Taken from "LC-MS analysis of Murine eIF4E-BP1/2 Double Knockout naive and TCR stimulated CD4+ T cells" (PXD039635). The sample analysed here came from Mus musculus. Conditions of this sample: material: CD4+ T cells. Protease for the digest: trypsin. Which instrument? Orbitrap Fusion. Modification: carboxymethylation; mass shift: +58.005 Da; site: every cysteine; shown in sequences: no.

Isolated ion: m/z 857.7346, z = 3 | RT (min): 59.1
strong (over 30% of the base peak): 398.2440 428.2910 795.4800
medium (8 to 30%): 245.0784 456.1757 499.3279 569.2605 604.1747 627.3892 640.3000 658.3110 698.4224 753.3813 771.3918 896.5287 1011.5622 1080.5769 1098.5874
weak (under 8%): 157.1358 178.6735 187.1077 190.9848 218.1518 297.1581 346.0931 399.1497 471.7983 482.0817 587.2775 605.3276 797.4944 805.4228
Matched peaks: 218.1518 y2, 428.2910 y4, 499.3279 y5, 627.3892 y6, 698.4224 y7, 795.4800 y8, 398.2440 y8²⁺, 896.5287 y9, 1011.5622 y10, 1098.5874 y11, 587.2775 b6, 658.3110 b7, 771.3918 b8, 1080.5769 y11-H2O, 569.2605 b6-H2O, 640.3000 b7-H2O, 753.3813 b8-H2O, 157.1358 a2, 245.0784 int(ED), 297.1581 int(PAQ), 346.0931 int(DDD)
Match: LASEDAALVDDDEESDTPAQAPLAK
Estimated confidence: 0.99
Mods: none
Formula: C107H171N27O46
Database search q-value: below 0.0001
Protein: Coiled-coil and C2 domain-containing protein 1B (Cc2d1b, Q8BRN9)
Position in protein: 470-494
Taxon: Mus musculus